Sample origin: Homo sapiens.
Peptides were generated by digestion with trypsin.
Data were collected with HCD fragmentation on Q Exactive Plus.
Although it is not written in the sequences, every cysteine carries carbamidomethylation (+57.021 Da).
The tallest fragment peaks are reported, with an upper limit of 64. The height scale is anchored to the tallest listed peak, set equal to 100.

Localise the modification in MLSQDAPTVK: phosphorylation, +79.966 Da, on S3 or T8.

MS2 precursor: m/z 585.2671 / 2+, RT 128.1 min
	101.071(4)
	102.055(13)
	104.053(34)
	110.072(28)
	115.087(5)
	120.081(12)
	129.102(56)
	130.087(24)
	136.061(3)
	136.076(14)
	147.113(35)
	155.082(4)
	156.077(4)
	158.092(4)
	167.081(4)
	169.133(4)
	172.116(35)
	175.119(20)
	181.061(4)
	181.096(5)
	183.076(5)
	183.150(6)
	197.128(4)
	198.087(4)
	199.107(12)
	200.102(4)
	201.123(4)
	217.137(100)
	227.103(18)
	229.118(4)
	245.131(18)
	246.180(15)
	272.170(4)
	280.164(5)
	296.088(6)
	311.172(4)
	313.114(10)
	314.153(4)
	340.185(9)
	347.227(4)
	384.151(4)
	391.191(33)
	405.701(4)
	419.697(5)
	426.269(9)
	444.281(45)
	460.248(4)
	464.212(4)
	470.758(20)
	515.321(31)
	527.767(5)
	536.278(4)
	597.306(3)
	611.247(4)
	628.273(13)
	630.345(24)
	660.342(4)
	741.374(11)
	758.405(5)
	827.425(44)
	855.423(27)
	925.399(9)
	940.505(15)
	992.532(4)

The assignment to S3 agrees with y4 at 444.281, y5 at 515.321 and y6 at 630.345, while the assignment to T8 does not. S3 is the site: MLS(ph)QDAPTVK.

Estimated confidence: almost certain, 99%
Fragment assignments:
217.14	a2
129.10	y1-18
444.28	y4
827.43	y8-98
147.11	y1
104.05	immonium M
515.32	y5
630.35	y6
130.09	y1-17
470.76	y9-98^2
245.13	b2
940.51	y9-98
246.18	y2
628.27	b6-98
199.11	PT internal
741.37	y7-17
426.27	y4-18
925.40	y8
758.41	y7
181.10	PT-18 internal
536.28	parent-98^2
314.15	b3-98
347.23	y3
101.07	immonium Q
201.12	TV internal